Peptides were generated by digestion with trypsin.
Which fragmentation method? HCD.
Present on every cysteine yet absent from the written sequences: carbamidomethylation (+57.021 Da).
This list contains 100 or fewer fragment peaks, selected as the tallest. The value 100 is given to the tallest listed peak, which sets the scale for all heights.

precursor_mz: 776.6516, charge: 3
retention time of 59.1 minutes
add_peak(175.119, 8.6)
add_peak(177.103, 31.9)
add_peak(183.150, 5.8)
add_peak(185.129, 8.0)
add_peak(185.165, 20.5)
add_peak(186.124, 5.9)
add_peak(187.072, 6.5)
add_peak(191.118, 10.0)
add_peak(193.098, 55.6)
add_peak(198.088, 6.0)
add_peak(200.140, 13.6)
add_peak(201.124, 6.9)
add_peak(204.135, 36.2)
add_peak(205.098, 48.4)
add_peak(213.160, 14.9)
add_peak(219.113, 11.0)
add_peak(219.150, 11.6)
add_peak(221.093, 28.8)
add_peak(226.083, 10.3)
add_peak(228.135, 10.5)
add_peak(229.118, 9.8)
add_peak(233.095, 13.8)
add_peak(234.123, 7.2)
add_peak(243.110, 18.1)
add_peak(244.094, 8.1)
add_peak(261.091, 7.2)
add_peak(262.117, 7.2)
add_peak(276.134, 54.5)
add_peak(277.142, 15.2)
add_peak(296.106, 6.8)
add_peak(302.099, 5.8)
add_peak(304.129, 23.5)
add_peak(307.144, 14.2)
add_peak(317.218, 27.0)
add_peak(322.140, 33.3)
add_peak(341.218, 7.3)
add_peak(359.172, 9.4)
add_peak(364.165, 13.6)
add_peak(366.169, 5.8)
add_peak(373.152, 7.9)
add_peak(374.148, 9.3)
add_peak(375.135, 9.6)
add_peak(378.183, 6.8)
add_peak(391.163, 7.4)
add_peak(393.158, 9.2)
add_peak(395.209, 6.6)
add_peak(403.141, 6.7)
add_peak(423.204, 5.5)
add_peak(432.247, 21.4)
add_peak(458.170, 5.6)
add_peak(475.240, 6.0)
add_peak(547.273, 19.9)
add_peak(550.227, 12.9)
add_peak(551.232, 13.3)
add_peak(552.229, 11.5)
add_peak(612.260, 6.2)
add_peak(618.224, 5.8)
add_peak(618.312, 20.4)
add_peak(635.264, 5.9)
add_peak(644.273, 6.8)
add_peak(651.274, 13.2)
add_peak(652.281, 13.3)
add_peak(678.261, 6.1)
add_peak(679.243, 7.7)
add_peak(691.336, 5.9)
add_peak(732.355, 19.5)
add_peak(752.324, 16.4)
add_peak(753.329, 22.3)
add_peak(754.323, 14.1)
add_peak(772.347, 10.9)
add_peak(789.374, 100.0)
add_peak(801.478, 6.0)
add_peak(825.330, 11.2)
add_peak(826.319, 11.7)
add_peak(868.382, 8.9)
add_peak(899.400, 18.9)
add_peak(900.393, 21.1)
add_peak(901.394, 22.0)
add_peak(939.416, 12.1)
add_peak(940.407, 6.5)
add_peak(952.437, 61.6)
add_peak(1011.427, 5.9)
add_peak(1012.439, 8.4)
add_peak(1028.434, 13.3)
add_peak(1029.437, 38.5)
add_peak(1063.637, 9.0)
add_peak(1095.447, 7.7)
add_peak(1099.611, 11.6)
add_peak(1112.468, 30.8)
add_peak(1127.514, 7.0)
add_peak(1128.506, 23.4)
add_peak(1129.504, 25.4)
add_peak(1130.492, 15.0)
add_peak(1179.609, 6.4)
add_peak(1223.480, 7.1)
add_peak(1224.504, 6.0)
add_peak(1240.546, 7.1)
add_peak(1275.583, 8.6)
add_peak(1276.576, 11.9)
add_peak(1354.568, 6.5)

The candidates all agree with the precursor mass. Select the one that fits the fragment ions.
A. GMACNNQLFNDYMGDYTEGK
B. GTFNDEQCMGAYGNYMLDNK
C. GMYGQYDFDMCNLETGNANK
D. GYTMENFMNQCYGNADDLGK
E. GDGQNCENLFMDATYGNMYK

GYTMENFMNQCYGNADDLGK, candidate D. For the b and y ions, the match counts are 2 for A, 0 for B, 0 for C, 12 for D and 0 for E.

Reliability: 0.99
Fragment annotation: 186.124: y2-H2O | 193.098: a2 | 204.135: y2 | 221.093: b2 | 243.110: GNA internal | 302.099: ADD internal | 304.129: b3-H2O | 317.218: y3 | 322.140: b3 | 373.152: ENF-H2O internal | 374.148: MNQ internal | 375.135: MEN internal | 391.163: ENF internal | 393.158: NFM internal | 403.141: NQC internal | 432.247: y4 | 547.273: y5 | 612.260: y11-NH3++ | 618.312: y6 | 678.261: b6-H2O | 679.243: b6-NH3 | 732.355: y7 | 772.347: y8-NH3 | 789.374: y8 | 825.330: b7-H2O | 952.437: y9 | 1095.447: y10-NH3 | 1112.468: y10 | 1354.568: y12